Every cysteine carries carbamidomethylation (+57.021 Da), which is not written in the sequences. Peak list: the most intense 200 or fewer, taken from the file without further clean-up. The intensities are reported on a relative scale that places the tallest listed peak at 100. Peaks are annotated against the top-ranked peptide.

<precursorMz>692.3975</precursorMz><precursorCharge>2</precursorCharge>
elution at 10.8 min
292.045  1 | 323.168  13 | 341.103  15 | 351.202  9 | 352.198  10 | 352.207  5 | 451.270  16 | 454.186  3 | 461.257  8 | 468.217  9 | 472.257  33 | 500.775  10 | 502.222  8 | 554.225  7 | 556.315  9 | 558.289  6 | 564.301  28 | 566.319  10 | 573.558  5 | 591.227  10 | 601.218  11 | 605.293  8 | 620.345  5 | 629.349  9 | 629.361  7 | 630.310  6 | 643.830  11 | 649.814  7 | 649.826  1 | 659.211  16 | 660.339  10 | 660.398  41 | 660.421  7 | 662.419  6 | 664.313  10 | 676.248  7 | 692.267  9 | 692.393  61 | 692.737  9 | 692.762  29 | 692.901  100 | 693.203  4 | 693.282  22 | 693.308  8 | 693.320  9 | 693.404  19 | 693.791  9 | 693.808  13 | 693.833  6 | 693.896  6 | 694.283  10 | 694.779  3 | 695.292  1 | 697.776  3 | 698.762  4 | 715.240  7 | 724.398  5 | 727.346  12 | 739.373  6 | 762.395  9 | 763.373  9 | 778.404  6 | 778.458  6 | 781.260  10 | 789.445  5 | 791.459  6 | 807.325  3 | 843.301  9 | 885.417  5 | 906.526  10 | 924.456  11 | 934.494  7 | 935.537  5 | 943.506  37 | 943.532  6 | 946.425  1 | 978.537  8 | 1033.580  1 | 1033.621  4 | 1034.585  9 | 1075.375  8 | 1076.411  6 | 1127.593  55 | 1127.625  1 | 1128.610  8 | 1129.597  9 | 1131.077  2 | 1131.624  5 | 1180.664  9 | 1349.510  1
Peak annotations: [(351.202, "y3"), (352.207, "y3 13C"), (472.257, "y9²⁺"), (564.301, "y11²⁺"), (660.398, "y6"), (724.398, "b7"), (789.445, "y7"), (943.532, "y9"), (1033.621, "b10"), (1127.625, "y11"), (1180.664, "b11")]
Leading candidate: KKPSPGEPLVFGK, 0.95
Modified residues: none
Formula: C65H106N16O17
Calculated monoisotopic mass: 1382.7922 Da
Intensity explained: 15%
Backbone bonds with an ion: 6 of 12
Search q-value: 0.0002
Order not shown by the fragments: P3-S4, P5-G6, P8-V10, G12-K13

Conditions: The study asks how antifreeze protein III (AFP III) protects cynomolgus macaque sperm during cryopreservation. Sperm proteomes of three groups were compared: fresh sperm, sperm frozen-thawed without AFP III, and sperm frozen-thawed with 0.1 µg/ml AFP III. Sample conditions: organism: Macaca fascicularis; material: sperm. For digestion, trypsin was used. MS/MS acquired on timsTOF Pro.